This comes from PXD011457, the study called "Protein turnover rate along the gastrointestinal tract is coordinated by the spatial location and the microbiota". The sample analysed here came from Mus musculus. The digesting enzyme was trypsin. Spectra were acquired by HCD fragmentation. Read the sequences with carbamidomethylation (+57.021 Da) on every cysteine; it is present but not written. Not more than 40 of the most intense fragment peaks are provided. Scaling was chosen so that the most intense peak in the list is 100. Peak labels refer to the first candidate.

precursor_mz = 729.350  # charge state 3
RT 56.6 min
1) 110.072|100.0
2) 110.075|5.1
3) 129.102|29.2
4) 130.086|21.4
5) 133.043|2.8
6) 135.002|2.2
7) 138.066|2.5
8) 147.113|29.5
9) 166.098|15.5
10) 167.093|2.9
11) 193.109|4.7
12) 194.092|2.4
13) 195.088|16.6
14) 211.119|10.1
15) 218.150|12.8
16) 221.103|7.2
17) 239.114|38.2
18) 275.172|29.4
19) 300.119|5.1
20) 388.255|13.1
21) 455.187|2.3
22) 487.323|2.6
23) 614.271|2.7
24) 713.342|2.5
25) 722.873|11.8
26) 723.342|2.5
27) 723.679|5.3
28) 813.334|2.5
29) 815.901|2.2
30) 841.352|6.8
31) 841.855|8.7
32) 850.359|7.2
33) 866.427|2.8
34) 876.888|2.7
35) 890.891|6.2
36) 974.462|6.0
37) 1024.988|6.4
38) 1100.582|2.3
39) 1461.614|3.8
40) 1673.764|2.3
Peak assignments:
147.113,y1
218.150,y2
275.172,y3
388.255,y4
487.323,y5
1100.582,y10
722.873,y13++
815.901,y15++
866.427,y16++
974.462,y18++
1024.988,y19++
239.114,b2
455.187,b4
813.334,b8
850.359,b15++
129.102,y1-H2O
130.086,y1-NH3
221.103,b2-H2O
841.352,b15-H2O++
841.855,b15-NH3++
890.891,b16-H2O++
211.119,a2
723.342,precursor-H2O+++
723.679,precursor-NH3+++
614.271,PRCAE internal
713.342,PRCAEV internal
110.072,immonium H
133.043,immonium C(cam)
Sequence: HTSETADALCPRCAEVIGAK 0.99
Modifications: only the fixed ones | Formula: C89H148N28O32S2 | Monoisotopic mass: 2185.0256 Da | Explained intensity: 85% | Bonds covered: 12 of 19 | Protein match: Isoleucine--tRNA ligase, mitochondrial (Iars2, Q8BIJ6) | Protein positions: 993-1012 | Measured neutral mass: 2185.028 Da